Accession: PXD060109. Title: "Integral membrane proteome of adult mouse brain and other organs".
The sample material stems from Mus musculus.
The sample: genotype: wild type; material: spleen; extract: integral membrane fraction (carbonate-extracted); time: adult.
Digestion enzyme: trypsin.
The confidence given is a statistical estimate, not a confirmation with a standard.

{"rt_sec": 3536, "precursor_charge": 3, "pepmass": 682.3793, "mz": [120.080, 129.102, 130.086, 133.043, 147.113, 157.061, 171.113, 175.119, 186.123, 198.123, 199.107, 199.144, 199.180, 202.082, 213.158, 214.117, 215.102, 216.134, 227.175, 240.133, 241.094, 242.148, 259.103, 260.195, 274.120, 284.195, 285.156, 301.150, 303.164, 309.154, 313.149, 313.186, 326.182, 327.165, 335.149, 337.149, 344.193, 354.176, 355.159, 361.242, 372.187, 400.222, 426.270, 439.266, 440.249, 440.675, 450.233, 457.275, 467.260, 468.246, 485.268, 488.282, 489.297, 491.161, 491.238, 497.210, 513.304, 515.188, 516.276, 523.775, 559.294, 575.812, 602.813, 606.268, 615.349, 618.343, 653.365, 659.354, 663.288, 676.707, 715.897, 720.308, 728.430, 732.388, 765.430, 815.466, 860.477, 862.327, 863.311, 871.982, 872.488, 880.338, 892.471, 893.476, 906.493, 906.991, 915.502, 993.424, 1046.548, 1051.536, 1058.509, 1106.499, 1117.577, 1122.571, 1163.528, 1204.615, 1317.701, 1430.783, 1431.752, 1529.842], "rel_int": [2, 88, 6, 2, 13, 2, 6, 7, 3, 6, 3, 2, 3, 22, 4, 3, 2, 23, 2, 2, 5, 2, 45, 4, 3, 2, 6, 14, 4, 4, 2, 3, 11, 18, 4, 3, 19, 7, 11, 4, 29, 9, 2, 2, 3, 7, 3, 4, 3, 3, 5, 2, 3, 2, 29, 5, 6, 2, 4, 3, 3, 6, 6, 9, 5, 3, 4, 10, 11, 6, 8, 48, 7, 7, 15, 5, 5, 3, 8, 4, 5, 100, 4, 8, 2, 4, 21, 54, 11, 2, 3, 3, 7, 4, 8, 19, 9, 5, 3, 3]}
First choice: SKSNVVLLSAGEKNEQTIK, probability 99%
Elemental formula: C87H153N25O31; Mass error: -0.2 ppm; Observed mass: 2044.116 Da; Order not shown by the fragments: N4-V5, G11-E12
Peak identities: 129.102 y1-H2O+, 130.086 y1-NH3+, 147.113 y1+, 198.123 b2-H2O+, 199.107 b2-NH3+, 216.134 b2+, 260.195 y2+, 285.156 b3-H2O+, 301.150 int. SNV, 303.164 b3+, 313.186 int. NVV, 354.176 int. EKN-H2O, 361.242 y3+, 372.187 int. EKN, 400.222 int. SNVV, 426.270 int. NVVL, 488.282 a5+, 489.297 y4+, 516.276 b5+, 523.775 y9++, 559.294 y10++, 602.813 y11++, 615.349 b6+, 618.343 y5+, 653.365 y18+++, 659.354 y12++, 676.707 precursor-NH3+++, 715.897 y13++, 728.430 b7+, 732.388 y6+, 765.430 y14++, 860.477 y7+, 871.982 y16++, 872.488 y16++ iso1, 893.476 b17++, 906.493 y17-H2O++, 906.991 y17-NH3++, 915.502 y17++, 1046.548 y9+, 1117.577 y10+, 1204.615 y11+, 1317.701 y12+, 1430.783 y13+, 1529.842 y14+